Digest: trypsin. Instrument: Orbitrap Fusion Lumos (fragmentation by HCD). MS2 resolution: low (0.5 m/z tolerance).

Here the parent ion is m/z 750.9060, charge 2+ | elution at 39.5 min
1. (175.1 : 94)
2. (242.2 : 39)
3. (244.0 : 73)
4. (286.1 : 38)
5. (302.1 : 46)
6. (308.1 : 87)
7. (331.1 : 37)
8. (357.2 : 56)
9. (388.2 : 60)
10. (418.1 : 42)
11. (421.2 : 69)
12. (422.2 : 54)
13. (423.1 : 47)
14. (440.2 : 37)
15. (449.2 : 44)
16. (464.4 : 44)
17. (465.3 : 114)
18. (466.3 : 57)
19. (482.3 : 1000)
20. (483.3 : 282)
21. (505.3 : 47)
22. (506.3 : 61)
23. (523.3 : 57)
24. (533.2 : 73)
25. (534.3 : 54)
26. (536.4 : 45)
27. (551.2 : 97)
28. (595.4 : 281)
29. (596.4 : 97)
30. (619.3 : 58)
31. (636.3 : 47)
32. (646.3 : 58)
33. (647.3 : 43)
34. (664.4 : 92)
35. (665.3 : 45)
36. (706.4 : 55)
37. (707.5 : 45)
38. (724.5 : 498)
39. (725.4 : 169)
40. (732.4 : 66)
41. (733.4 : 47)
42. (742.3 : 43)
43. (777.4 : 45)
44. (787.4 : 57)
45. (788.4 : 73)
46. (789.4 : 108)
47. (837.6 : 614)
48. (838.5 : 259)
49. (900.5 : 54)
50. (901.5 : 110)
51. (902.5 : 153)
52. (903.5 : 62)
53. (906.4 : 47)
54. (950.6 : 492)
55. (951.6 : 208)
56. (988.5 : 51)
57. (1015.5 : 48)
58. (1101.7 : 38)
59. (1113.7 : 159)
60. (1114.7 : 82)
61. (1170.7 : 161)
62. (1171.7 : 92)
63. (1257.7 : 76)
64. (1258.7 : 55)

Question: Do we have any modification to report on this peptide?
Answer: No modifications to list.

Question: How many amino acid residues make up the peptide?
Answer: The peptide is 14 residues long.

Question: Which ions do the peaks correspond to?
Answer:
175.1 → y1 +R
482.3 → y4 +PPL
595.4 → y5 +I
724.5 → y6 +E
837.6 → y7 +L
950.6 → y8 +L
1113.7 → y9 +Y
1170.7 → y10 +G
1257.7 → y11 +S
244.0 → b3 +GAD
331.1 → b4 +S
388.2 → b5 +G
551.2 → b6 +Y
664.4 → b7 +L
777.4 → b8 +L
906.4 → b9 +E
464.4 → y4-H2O
465.3 → y4-NH3
706.4 → y6-H2O
533.2 → b6-H2O
646.3 → b7-H2O
523.3 → a6
636.3 → a7
483.3 → y4 13C
596.4 → y5 13C
665.3 → b7 13C
725.4 → y6 13C
838.5 → y7 13C
951.6 → y8 13C
1114.7 → y9 13C
1171.7 → y10 13C
1258.7 → y11 13C

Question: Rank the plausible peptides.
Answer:
- GADSGYLLEIPPLR | confident, 99%

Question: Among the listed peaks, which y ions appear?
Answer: y1, y4, y5, y6, y7, y8, y9, y10 and y11.

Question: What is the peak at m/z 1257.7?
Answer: The peak at m/z 1257.7 is assigned to y11, which represents the last 11 residues (SGYLLEIPPLR), charge 1+.

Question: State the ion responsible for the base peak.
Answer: Ion y4 is the peak at m/z 482.3: the last 4 residues (PPLR), charge 1+.

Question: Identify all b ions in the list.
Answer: b3, b4, b5, b6, b7, b8 and b9.